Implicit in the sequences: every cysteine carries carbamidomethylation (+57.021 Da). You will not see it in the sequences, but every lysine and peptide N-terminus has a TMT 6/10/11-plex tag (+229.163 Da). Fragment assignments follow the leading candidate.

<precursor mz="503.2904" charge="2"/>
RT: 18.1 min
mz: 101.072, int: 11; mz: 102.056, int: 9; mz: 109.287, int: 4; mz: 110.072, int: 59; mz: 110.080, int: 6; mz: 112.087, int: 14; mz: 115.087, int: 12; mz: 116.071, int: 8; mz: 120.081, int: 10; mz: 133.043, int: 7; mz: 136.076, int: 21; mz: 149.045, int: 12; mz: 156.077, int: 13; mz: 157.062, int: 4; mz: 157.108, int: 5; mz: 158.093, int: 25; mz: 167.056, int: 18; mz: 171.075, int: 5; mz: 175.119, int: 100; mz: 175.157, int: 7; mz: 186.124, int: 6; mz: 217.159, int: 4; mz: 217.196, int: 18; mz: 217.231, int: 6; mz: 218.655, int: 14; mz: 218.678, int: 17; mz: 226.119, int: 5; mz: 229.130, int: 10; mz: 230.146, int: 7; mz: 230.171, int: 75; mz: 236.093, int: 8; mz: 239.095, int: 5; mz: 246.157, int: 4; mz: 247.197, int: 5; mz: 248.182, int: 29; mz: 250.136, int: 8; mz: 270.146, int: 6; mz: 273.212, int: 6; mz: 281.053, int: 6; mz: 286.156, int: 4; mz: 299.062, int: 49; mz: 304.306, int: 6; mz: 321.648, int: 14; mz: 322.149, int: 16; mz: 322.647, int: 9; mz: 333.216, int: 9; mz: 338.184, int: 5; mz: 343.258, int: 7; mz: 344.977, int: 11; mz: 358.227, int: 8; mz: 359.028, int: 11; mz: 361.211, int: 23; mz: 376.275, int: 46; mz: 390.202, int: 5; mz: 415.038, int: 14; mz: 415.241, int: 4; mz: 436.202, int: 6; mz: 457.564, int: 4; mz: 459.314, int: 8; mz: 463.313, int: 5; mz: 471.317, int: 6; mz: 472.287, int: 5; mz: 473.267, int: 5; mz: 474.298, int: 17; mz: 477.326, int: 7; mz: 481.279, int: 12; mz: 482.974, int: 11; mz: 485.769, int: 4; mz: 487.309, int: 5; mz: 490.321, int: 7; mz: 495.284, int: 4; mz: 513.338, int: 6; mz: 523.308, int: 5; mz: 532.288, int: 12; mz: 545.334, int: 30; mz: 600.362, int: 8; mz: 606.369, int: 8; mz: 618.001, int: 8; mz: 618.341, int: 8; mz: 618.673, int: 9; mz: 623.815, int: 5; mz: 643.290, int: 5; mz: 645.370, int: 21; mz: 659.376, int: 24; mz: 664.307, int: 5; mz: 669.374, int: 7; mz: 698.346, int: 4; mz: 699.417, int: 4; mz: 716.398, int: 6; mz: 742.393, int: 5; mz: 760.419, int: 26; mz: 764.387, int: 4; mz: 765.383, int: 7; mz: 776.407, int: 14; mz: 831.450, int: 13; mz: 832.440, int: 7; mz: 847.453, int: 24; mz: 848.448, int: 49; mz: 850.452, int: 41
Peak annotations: 175.119: y1; 246.157: y2; 532.288: y5; 645.370: y6; 361.211: b1; 474.298: b2; 545.334: b3; 659.376: b4; 760.419: b5; 157.108: y1-H2O; 158.093: y1-NH3; 229.130: y2-NH3; 333.216: a1; 112.087: imm R-NH3; 230.171: cleaved tag
Putative peptide: MIANTAR
ID confidence: 95%
PTMs: only the fixed ones
Bond coverage: 6 of 6
Protein match: Rap guanine nucleotide exchange factor 4 (Rapgef4, Q9Z1C7)
Protein positions: 378-384
Taxon: Rattus norvegicus

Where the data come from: Taxonomy: Rattus norvegicus. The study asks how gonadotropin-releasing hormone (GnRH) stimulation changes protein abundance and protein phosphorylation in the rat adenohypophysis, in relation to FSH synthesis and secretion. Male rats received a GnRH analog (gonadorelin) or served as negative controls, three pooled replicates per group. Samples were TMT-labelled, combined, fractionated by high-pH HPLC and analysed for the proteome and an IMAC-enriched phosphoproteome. Adenohypophysis lysed in 8 M urea, reduced, alkylated, trypsin digested, TMT labelled, high-pH reverse-phase fractionated, IMAC phosphopeptide enrichment; EASY-nLC 1200 nanoLC coupled to Q Exactive HF-X, DDA, MaxQuant. The sample: material: adenohypophysis; multiplexed conditions: negative control and GnRH (gonadorelin) treated. Digested with trypsin. The peptide ions were fragmented by HCD.